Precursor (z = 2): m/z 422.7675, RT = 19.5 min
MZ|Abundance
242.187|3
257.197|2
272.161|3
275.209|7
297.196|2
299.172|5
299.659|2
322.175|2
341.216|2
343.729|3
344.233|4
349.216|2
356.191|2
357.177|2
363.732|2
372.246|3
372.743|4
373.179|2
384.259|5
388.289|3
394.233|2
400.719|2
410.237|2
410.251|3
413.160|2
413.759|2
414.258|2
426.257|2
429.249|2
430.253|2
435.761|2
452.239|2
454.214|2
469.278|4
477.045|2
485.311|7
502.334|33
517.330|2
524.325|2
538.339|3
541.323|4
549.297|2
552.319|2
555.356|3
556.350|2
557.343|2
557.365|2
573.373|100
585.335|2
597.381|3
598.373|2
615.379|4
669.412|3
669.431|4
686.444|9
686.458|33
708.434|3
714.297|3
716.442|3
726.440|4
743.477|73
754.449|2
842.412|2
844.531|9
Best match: TGLANLKK, 0.99
Elemental formula: C37H69N11O11
Error: +3.1 ppm
Share of listed intensity explained: 74%
Cleavages seen: 6 of 7
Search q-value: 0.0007
Residues the ladder does not order: none
Peaks accounted for: 275.21 [y2 +KK], 388.29 [y3 +L], 502.33 [y4 +N], 573.37 [y5 +A], 686.46 [y6 +L], 343.73 [y6^2], 743.48 [y7 +G], 372.25 [y7^2], 272.16 [b3 +TGL], 257.20 [y2-H2O], 485.31 [y4-NH3], 556.35 [y5-NH3], 669.43 [y6-NH3], 726.44 [y7-NH3], 363.73 [y7-NH3^2], 552.32 [b6-H2O], 413.76 [p-H2O^2], 414.26 [p-NH3^2], 844.53 [p], 242.19 [int. LK], 299.17 [int. LAN], 356.19 [int. GLAN]

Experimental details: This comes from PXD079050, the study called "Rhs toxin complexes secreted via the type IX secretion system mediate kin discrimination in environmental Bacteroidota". Sample: Chryseobacterium nematophagum. Conditions of this sample: material: culture supernatant (secreted proteins); time: overnight culture; extract: TCA precipitation. Proteins were digested with trypsin. MS/MS acquired on timsTOF HT.